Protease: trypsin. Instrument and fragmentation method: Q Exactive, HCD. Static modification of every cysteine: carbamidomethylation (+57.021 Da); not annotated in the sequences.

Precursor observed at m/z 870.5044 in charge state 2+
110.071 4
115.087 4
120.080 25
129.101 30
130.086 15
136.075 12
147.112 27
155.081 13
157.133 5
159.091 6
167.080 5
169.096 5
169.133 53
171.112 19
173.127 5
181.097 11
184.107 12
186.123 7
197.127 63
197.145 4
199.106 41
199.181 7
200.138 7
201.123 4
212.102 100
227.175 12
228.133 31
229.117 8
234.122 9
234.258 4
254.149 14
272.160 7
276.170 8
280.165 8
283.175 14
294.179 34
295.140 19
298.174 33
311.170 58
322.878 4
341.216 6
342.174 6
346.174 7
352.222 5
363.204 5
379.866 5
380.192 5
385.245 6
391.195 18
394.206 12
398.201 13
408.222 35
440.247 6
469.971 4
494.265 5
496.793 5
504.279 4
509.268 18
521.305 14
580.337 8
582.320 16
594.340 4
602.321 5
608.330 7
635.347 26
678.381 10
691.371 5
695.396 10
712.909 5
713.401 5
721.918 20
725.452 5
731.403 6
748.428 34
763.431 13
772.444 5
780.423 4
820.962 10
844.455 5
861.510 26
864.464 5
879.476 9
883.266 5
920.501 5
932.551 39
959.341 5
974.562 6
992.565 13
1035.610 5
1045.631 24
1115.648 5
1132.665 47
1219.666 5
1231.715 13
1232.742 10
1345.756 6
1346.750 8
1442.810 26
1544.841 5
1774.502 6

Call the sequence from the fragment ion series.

Neutral mass 1738.994 Da (precursor m/z 870.5044, 2+).

y ladder (C-terminus first), start = water + proton (19.018):
y1 147.112: +128.094 = K
y2 294.179: +147.067 = F
y3 408.222: +114.043 = N
y4 521.305: +113.083 = L/I
y5 635.347: +114.042 = N
y6 748.428: +113.081 = L/I
y7 861.510: +113.082 = L/I
y8 932.551: +71.041 = A
y9 1045.631: +113.080 = L/I
y10 1132.665: +87.034 = S
y? 1442.810: +310.145 = a mass that would fit F + Y
What remains between the final y ion and the whole peptide (MH+)? 297.19 = a stretch that the mass alone does not identify

b ions: N-terminus first, starting mass one proton (1.007):
b2 197.127: +196.120 = a mass that would fit P + V
b3 298.174: +101.047 = T
b5 509.268: +211.094 = a mass that would fit N + P
b6 608.330: +99.062 = V
b? 992.565: +384.235 = a stretch that the mass alone does not identify

Combined: (196.120 Da)T(211.094 Da)VSLALLNLNFK. These steps give only the mass of each gap. L stands for leucine or isoleucine, which have the same mass.

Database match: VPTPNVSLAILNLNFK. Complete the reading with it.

196.120 = VP (calculated 196.121)
211.094 = PN (calculated 211.096)
The peptide's calculated mass is 1738.998 Da.

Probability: 0.99
Identified fragments:
| m/z | ion |
|---|---|
| 120.080 | Imm-F |
| 129.101 | y1-H2O |
| 130.086 | y1-NH3 |
| 147.112 | y1 |
| 169.133 | a2 |
| 171.112 | internal-PT-CO |
| 173.127 | internal-SL-CO |
| 181.097 | internal-PT-H2O |
| 184.107 | internal-PN-CO |
| 197.127 | b2 |
| 199.106 | internal-PT |
| 199.181 | internal-IL-CO |
| 200.138 | internal-LN-CO |
| 201.123 | internal-SL |
| 212.102 | internal-PN |
| 227.175 | internal-IL |
| 228.133 | internal-LN |
| 254.149 | internal-SLA-H2O |
| 272.160 | internal-SLA |
| 276.170 | y2-H2O |
| 280.165 | b3-H2O |
| 294.179 | y2 |
| 298.174 | b3 |
| 311.170 | internal-PNV |
| 341.216 | internal-ILN |
| 342.174 | internal-NLN |
| 385.245 | internal-SLAI |
| 391.195 | y3-NH3 |
| 398.201 | internal-PNVS |
| 408.222 | y3 |
| 504.279 | y4-NH3 |
| 509.268 | b5 |
| 521.305 | y4 |
| 582.320 | internal-PNVSLA |
| 608.330 | b6 |
| 635.347 | y5 |
| 712.909 | y13-H2O 2+ |
| 713.401 | y13-NH3 2+ |
| 721.918 | y13 2+ |
| 731.403 | y6-NH3 |
| 748.428 | y6 |
| 763.431 | y14-H2O 2+ |
| 772.444 | y14 2+ |
| 820.962 | y15 2+ |
| 861.510 | y7 |
| 932.551 | y8 |
| 974.562 | b10-H2O |
| 992.565 | b10 |
| 1045.631 | y9 |
| 1115.648 | y10-NH3 |
| 1132.665 | y10 |
| 1442.810 | y13 |